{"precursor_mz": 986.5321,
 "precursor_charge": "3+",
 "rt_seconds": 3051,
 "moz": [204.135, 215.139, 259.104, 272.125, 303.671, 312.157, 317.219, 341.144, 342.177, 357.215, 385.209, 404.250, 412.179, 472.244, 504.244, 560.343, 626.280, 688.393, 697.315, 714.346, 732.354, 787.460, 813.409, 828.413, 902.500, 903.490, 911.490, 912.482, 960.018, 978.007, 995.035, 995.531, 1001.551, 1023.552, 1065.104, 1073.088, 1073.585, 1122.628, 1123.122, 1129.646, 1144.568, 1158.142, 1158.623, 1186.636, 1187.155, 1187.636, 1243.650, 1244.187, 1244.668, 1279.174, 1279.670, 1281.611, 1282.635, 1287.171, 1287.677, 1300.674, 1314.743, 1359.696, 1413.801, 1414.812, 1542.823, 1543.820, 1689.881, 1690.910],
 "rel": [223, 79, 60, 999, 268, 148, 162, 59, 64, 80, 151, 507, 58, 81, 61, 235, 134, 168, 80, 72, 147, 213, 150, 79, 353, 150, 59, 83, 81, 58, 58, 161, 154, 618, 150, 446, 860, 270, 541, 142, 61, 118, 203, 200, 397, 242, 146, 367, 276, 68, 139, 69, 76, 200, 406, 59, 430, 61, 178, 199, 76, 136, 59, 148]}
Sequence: AAELSNGAVVGADLFEVGQKVDVQGVSIGK
Estimated probability: 99%
Calculated monoisotopic mass: 2956.5506 Da; Error: +8.1 ppm; Matched intensity: 70%; Backbone bonds with an ion: 21 of 29; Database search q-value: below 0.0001; From protein: Large ribosomal subunit protein uL3 (rplC, A0A081V0Y6); Observed mass: 2956.574 Da
Assignments: y2 = 204.135, internal SNG = 259.104, b3 = 272.125, y3 = 317.219, internal NGAV = 342.177, a4 = 357.215, b4 = 385.209, y4 = 404.250, b5 = 472.244, y6 = 560.343, b7-NH3 = 626.280, y7 = 688.393, b8-NH3 = 697.315, b8 = 714.346, y8 = 787.460, b9 = 813.409, y9 = 902.500, b10 = 912.482, y19 2+ = 995.035, y10 = 1001.551, y20 2+ = 1023.552, y21 2+ = 1073.088, y21 2+ iso1 = 1073.585, y22 2+ = 1122.628, y22 2+ iso1 = 1123.122, y11 = 1129.646, y23 2+ = 1158.142, y24 2+ = 1186.636, y25 2+ = 1243.650, y26 2+ = 1287.171, y26 2+ iso1 = 1287.677, y13 = 1314.743, y14 = 1413.801, y14 iso1 = 1414.812, y15 = 1542.823, y15 iso1 = 1543.820

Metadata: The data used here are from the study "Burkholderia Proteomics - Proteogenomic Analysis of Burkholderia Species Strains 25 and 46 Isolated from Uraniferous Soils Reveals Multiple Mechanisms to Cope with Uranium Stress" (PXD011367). This sample is of Burkholderia sp. H5.7(2011) origin. Sample details: strain: SRS-46; genome: SAMN08567954; material: cells; treatment: untreated (no uranium); dose: 0 µM uranium; time: 1 day; medium: 4 M medium with 0.04% yeast extract. The protease here was trypsin. Data acquired on Q Exactive.